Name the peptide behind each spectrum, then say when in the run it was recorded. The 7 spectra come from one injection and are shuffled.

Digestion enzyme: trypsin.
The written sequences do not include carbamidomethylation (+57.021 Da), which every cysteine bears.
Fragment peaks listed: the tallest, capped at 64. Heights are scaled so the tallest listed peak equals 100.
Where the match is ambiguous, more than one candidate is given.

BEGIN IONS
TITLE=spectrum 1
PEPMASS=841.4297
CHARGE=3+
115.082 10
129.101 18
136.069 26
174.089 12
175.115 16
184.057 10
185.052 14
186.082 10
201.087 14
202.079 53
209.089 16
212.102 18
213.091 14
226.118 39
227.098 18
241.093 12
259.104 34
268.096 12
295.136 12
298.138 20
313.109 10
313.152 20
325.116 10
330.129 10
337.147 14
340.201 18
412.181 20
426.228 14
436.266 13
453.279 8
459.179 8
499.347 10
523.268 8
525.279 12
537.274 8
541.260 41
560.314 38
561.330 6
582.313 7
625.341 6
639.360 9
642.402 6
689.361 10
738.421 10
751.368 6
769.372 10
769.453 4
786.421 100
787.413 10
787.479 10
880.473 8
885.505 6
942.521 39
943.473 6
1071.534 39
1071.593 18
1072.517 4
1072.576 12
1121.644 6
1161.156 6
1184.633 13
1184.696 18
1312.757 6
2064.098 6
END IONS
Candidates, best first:
  NSGAEPQSLDPNKIEGVPEANISR (99%)
Peaks accounted for:
174.089	a2
175.115	y1
185.052	b2-NH3
201.087	internal AE
202.079	b2
212.102	internal PN
213.091	internal DP
226.118	internal PQ
241.093	b3-H2O
259.104	b3
295.136	internal PQS-H2O
298.138	internal AEP
313.109	b4-NH3
313.152	internal PQS
330.129	b4
340.201	internal PNK
412.181	internal PEAN
453.279	internal PNKI
459.179	b5
541.260	internal PQSLD
560.314	y5
689.361	y6
769.372	y7-NH3
786.421	y7
787.413	y7+i
885.505	y8
942.521	y9
1071.534	y10
1184.633	y11
1312.757	y12
2064.098	y19
Eluted at 38.8 min

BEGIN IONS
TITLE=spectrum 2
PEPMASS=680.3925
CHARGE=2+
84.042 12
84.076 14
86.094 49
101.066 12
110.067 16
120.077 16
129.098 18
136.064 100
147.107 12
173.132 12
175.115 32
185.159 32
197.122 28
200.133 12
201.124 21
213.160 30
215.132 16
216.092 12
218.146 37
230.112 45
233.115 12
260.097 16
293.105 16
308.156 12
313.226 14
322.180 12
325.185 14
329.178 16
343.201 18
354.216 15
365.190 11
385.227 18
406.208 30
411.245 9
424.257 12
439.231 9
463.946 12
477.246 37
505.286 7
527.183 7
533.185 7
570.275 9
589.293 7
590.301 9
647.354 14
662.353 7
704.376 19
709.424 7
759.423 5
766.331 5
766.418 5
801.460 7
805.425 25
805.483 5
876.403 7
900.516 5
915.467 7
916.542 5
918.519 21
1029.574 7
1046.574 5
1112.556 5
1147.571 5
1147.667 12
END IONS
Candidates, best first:
  VITQLTGGLAGMAK (99%)
Peaks accounted for:
84.042	immonium Q-NH3
86.094	immonium L/I
185.159	a2
201.124	y2-NH3
213.160	b2
218.146	y2
325.185	internal ITQ-H2O
329.178	internal LTGG
343.201	internal ITQ
406.208	y4
424.257	b4-H2O
477.246	y5
647.354	y7
704.376	y8
805.425	y9
900.516	y10-H2O
918.519	y10
1029.574	y11-NH3
1046.574	y11
1147.571	y12
Eluted at 43.7 min

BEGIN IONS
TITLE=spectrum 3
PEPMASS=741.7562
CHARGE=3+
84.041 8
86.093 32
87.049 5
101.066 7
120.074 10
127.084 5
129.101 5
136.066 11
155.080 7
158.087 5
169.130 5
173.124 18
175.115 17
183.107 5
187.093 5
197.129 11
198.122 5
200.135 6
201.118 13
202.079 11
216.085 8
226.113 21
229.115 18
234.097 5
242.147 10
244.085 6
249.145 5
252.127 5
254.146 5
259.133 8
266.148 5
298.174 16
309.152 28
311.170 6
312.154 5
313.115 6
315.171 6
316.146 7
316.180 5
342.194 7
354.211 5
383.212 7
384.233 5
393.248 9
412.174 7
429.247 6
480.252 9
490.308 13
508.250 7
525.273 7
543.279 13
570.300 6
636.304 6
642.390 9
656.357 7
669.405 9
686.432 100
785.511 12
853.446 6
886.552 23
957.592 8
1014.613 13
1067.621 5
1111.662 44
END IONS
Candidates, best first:
  IDISNLQSLQPGATVPVTLTR (99%)
Peaks accounted for:
86.093	a1
158.087	y1-NH3
175.115	y1
197.129	internal VP
201.118	a2
229.115	b2
259.133	y2-NH3
315.171	internal ISN
342.194	b3
384.233	y7-H2O^2
393.248	y7^2
429.247	b4
490.308	y4
525.273	b5-H2O
543.279	b5
656.357	b6
669.405	y6-NH3
686.432	y6
785.511	y7
853.446	b8-H2O
886.552	y8
957.592	y9
1014.613	y10
1111.662	y11
Eluted at 56.4 min

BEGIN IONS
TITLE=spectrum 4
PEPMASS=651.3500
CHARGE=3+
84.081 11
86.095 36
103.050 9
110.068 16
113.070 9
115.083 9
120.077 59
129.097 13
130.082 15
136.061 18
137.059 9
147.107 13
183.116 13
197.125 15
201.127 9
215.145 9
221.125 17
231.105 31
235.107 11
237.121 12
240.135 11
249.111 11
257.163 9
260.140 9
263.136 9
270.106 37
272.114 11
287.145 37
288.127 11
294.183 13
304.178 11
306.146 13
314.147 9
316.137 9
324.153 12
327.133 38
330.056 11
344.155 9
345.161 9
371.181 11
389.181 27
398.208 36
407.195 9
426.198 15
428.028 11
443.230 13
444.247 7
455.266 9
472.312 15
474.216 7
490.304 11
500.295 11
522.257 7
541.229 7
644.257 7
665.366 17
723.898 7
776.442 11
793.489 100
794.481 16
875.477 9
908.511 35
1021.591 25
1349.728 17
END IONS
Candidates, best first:
  GTFTVPGDGVIDFRPVFK (99%)
Peaks accounted for:
84.081	immonium K-NH3
86.095	immonium L/I
197.125	y3^2
270.106	internal PGD
294.183	y2
306.146	b3
327.133	internal PGDG
389.181	b4-H2O
407.195	b4
426.198	internal PGDGV
490.304	y4
500.295	internal FRPV
723.898	y13^2
776.442	y6-NH3
793.489	y6
794.481	y6+i
908.511	y7
1021.591	y8
1349.728	y12
Eluted at 56.3 min

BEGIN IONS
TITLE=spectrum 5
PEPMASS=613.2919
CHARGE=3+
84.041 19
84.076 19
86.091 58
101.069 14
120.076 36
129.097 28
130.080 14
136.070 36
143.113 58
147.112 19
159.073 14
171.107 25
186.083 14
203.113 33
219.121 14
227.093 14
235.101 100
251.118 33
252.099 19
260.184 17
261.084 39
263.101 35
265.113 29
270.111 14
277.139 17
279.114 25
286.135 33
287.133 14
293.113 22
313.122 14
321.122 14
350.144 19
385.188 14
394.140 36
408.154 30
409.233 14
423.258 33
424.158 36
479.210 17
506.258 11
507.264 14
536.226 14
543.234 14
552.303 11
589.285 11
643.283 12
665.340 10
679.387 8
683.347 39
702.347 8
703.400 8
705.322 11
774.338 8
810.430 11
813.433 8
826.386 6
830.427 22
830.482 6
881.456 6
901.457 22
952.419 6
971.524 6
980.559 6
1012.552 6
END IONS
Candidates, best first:
  AVDFMASSQAFMEYLK (99%)
Peaks accounted for:
101.069	immonium Q
143.113	a2
147.112	y1
171.107	b2
286.135	b3
287.133	internal SQA
394.140	internal DFM
408.154	internal FME
423.258	y3
424.158	internal MEY
506.258	y8-H2O^2
552.303	y4
665.340	y5-H2O
683.347	y5
830.427	y6
901.457	y7
Eluted at 65.8 min

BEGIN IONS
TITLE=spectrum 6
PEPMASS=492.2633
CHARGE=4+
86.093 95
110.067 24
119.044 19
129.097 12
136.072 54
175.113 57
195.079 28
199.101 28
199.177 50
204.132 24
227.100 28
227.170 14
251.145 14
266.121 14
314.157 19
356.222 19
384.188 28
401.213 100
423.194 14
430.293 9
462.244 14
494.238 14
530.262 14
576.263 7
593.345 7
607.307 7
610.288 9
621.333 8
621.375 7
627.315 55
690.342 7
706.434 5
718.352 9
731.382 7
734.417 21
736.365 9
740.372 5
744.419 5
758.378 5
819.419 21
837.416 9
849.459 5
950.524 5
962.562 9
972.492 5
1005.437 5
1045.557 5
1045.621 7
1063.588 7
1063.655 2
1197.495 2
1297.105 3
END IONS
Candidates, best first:
  IIELAGHLDTYIPEPER (99%)
Peaks accounted for:
175.113	y1
199.177	a2
227.100	internal PE
227.170	b2
251.145	internal HL
266.121	internal AGH
314.157	y5^2
356.222	b3
384.188	y3-NH3
401.213	y3
423.194	internal GHLD
494.238	y8-NH3^2
530.262	y4
610.288	y5-NH3
627.315	y5
734.417	b7
740.372	y6
962.562	b9
1045.557	b10-H2O
1063.588	b10
Eluted at 49.5 min

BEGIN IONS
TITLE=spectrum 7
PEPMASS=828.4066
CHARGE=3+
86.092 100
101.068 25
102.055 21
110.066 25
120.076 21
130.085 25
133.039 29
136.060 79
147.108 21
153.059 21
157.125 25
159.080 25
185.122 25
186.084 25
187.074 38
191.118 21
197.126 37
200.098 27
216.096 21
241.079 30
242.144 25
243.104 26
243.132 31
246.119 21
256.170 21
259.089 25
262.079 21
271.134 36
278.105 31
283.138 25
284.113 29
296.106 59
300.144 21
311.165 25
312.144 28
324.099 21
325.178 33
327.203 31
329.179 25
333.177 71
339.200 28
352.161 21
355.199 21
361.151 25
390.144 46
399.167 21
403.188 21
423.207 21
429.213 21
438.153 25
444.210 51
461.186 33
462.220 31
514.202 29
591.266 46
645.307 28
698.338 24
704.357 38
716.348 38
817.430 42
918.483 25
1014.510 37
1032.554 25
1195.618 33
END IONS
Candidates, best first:
  CTQAALALGELCYNTLLEEGEK (99%)
Peaks accounted for:
102.055	immonium E
130.085	y1-NH3
133.039	a1
147.108	y1
256.170	internal AAL
262.079	b2
327.203	internal AALA
329.179	internal NTL
333.177	y3
390.144	b3
438.153	internal CYN
444.210	y4-H2O
461.186	b4
462.220	y4
514.202	b5-H2O
591.266	y5
645.307	b6
698.338	b7-H2O
704.357	y6
716.348	b7
817.430	y7
918.483	y8
1014.510	y9-H2O
1032.554	y9
1195.618	y10
Eluted at 59.4 min